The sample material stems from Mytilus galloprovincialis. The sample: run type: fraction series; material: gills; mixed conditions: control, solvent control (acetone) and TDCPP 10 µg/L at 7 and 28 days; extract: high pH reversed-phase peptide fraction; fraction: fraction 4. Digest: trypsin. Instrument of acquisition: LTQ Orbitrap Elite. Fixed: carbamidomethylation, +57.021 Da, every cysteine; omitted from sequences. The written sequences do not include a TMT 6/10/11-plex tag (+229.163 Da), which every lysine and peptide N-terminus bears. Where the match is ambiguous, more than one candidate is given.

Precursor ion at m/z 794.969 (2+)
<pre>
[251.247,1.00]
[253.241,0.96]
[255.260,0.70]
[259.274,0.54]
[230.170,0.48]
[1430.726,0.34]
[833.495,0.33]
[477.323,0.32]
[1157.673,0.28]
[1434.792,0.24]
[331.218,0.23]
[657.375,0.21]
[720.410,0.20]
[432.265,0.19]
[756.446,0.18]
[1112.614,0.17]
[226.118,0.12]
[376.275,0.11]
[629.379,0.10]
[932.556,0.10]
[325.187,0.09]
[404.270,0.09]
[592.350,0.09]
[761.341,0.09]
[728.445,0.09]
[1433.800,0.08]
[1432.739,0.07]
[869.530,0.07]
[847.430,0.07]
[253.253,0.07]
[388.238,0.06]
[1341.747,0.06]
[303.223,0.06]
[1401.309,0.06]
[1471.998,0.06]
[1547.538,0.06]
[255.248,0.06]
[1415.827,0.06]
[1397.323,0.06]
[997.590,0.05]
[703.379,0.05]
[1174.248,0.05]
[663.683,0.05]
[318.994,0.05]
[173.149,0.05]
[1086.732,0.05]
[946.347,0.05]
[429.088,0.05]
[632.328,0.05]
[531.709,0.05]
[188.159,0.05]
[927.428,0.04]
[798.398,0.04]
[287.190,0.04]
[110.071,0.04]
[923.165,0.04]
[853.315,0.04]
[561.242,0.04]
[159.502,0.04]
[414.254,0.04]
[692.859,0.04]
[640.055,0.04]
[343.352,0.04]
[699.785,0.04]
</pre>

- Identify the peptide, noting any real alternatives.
  TTPQVIQDTK (99%)

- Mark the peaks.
  376.275 -> y1, 477.323 -> y2, 592.350 -> y3, 720.410 -> y4, 833.495 -> y5, 932.556 -> y6, 1157.673 -> y8, 331.218 -> b1, 432.265 -> b2, 657.375 -> b4, 756.446 -> b5, 869.530 -> b6, 997.590 -> b7, 1112.614 -> b8, 703.379 -> y4-NH3, 414.254 -> b2-H2O, 303.223 -> a1, 404.270 -> a2, 629.379 -> a4, 728.445 -> a5, 325.187 -> int(PQV), 230.170 -> whole tag